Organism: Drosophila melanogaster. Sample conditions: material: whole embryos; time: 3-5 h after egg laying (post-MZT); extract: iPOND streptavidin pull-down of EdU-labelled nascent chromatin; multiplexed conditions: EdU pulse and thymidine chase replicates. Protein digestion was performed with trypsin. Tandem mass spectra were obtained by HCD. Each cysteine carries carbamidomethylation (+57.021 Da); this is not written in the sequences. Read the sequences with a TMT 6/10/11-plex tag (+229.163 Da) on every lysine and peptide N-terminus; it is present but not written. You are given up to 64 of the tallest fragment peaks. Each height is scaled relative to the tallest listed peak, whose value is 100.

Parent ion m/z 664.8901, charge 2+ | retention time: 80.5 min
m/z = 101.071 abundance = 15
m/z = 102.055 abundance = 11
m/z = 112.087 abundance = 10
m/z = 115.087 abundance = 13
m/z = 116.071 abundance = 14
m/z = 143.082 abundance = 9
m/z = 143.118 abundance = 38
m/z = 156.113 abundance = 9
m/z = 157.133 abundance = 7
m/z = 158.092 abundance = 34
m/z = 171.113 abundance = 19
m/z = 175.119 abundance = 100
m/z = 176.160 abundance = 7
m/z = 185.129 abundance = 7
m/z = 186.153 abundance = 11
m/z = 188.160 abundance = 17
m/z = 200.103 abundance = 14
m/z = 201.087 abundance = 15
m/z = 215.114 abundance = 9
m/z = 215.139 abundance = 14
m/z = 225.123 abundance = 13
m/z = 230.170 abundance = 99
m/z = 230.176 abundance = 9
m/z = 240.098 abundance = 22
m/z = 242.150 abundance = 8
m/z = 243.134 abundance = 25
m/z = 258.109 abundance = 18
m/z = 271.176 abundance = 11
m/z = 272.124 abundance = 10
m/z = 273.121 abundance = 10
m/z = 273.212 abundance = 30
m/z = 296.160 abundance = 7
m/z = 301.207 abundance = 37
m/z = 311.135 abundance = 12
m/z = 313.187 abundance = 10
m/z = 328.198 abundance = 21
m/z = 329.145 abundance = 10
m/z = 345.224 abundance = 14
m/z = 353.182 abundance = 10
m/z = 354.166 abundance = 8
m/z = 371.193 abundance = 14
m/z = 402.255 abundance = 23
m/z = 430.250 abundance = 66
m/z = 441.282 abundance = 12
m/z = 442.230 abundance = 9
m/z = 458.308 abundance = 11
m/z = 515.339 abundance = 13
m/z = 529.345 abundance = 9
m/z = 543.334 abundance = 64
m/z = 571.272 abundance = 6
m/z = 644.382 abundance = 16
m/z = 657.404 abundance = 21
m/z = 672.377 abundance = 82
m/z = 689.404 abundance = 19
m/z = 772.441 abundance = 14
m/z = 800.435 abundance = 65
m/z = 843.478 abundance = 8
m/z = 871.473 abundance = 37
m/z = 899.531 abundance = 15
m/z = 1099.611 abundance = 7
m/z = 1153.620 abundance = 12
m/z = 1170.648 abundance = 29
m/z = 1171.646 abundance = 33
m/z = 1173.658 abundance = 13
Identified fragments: imm(Q) at 101.071; imm(E) at 102.055; imm(R-NH3) at 112.087; int. LG-CO at 143.118; int. AL-CO at 157.133; y1-NH3 at 158.092; int. LG at 171.113; y1 at 175.119; int. AL at 185.129; int. QA at 200.103; int. EL-CO at 215.139; int. EL-H2O at 225.123; intact tag at 230.170; int. EQ-H2O at 240.098; int. ALG at 242.150; int. EL at 243.134; int. EQ at 258.109; y2-NH3 at 271.176; a1 at 273.212; b1 at 301.207; int. EQA-H2O at 311.135; int. QAL at 313.187; y3-NH3 at 328.198; int. EQA at 329.145; y3 at 345.224; int. LEQ-H2O at 353.182; int. LEQ at 371.193; a2 at 402.255; b2 at 430.250; y4-NH3 at 441.282; int. LEQA at 442.230; y4 at 458.308; a3 at 515.339; y5 at 529.345; b3 at 543.334; a4 at 644.382; y6 at 657.404; b4 at 672.377; a5 at 772.441; b5 at 800.435; a6 at 843.478; b6 at 871.473; y8 at 899.531
Candidate peptides:
  AELEQALGIR - 99%
Mods: only the fixed ones; Chemical formula: C55[13C]4H102N15[15N]O18; Calculated mass: 1327.7663 Da; Intensity explained: 80%; Protein: Brahma-associated protein of 60 kDa (Bap60, Q9VYG2)